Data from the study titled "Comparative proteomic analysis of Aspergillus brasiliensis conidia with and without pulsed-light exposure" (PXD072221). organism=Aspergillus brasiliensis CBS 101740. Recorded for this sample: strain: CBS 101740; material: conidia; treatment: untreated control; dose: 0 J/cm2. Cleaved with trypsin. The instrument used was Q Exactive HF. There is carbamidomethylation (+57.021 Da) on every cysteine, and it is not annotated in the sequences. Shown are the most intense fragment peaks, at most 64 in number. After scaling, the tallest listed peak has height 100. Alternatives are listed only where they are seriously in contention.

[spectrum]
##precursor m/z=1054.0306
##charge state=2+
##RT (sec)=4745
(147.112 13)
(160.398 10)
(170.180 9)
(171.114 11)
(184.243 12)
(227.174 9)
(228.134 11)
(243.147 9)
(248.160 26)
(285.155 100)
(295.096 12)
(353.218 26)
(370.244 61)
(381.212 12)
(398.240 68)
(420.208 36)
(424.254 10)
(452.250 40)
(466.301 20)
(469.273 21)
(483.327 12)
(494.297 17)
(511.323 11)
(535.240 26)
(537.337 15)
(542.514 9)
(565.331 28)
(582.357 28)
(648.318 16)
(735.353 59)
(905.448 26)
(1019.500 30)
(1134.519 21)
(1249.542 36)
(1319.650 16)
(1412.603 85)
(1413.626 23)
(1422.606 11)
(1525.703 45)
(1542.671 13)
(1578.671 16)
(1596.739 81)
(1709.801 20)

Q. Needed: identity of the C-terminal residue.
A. K, that is, lysine.

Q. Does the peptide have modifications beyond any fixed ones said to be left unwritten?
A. None to report.

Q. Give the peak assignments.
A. 147.112 [y1 +K]; 248.160 [y2 +T]; 420.208 [y4 +GD]; 535.240 [y5 +D]; 648.318 [y6 +I]; 735.353 [y7 +S]; 905.448 [y9 +GI]; 1019.500 [y10 +N]; 1134.519 [y11 +D]; 1249.542 [y12 +D]; 1412.603 [y13 +Y]; 1525.703 [y14 +I]; 1596.739 [y15 +A]; 1709.801 [y16 +I]; 171.114 [b2 +LG]; 285.155 [b3 +N]; 398.240 [b4 +L]; 511.323 [b5 +I]; 582.357 [b6 +A]; 381.212 [b4-17]; 494.297 [b5-17]; 565.331 [b6-17]; 370.244 [a4]; 483.327 [a5]; 227.174 [internal LI]; 228.134 [internal NL]

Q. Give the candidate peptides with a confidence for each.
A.
  LGNLIAIYDDNGISIDGDTK (99%)

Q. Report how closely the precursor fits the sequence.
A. -0.7 ppm, based on a calculated m/z of 1054.0313.

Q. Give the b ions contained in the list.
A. b2, b3, b4, b5 and b6.

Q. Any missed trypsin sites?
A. Count: 0.

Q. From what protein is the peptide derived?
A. Transketolase (ASPBRDRAFT_194499, A0A1L9UPI5), residues 178 to 197.